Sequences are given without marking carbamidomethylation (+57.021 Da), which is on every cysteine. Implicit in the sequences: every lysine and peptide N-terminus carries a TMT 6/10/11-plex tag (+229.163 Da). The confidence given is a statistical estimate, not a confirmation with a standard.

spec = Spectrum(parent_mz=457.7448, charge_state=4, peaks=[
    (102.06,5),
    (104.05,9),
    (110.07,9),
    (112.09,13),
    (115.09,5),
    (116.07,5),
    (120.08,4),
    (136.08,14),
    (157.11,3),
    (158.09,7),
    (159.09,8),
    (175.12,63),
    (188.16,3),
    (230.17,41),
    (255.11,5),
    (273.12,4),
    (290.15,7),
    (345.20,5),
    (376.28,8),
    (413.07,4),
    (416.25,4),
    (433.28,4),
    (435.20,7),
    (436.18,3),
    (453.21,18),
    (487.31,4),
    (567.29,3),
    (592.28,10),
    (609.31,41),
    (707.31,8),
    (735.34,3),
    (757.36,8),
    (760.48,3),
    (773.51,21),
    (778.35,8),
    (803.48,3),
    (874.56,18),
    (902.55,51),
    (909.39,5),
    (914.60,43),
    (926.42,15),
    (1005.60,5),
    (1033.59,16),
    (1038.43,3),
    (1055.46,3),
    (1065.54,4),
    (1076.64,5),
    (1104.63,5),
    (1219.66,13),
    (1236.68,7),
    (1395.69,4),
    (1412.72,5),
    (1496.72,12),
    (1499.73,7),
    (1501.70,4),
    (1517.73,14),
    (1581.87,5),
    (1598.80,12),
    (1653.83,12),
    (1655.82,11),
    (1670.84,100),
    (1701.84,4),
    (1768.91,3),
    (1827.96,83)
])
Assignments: 175.12: y1+ +R | 290.15: y2+ +D | 453.21: y3+ +Y | 609.31: y4+ +R | 926.42: y7+ +MAD | 1055.46: y8+ +E | 1412.72: y9+ +K | 416.25: b1+ +W | 773.51: b2+ +K | 902.55: b3+ +E | 1033.59: b4+ +M | 1104.63: b5+ +A | 1219.66: b6+ +D | 157.11: y1-H2O+ | 158.09: y1-NH3+ | 273.12: y2-NH3+ | 435.20: y3-H2O+ | 436.18: y3-NH3+ | 592.28: y4-NH3+ | 707.31: y5-NH3+ | 778.35: y6-NH3+ | 909.39: y7-NH3+ | 1038.43: y8-NH3+ | 1395.69: y9-NH3+ | 874.56: a3+ | 1005.60: a4+ | 1076.64: a5+ | 1827.96: prec+ | 487.31: internal-KE | 102.06: imm(E) | 104.05: imm(M) | 112.09: imm(R-NH3) | 136.08: imm(Y) | 159.09: imm(W) | 230.17: whole tag
Candidate sequences:
#1 WKEMADRYDR - 99%
Mods: only the fixed ones; Formula: C75[13C]8H128N20[15N]2O22S; Calculated mass: 1826.9503 Da; Precursor mass error: -0.1 ppm; Matched intensity: 63%; Cleavages seen: 9 of 9; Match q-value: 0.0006; Taxon: Homo sapiens; Observed mass: 1826.950 Da

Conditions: The specimen is from Homo sapiens. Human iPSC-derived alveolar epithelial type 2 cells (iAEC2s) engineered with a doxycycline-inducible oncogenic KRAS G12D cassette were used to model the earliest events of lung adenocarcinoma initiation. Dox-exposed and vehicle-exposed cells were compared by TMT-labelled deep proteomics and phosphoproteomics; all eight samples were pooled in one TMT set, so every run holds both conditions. Conditions of this sample: strain: iPSC line with NKX2-1 GFP and SFTPC tdTomato reporters; material: iPSC-derived alveolar epithelial type 2 cells; genotype: doxycycline-inducible KRAS G12D in AAVS1; extract: whole proteome; tmt mix: doxycycline vs vehicle. Protease used: trypsin. The mass spectrometer was Q Exactive HF-X. Fragment m/z values are singly charged equivalents where a charge could be assigned, and as recorded otherwise.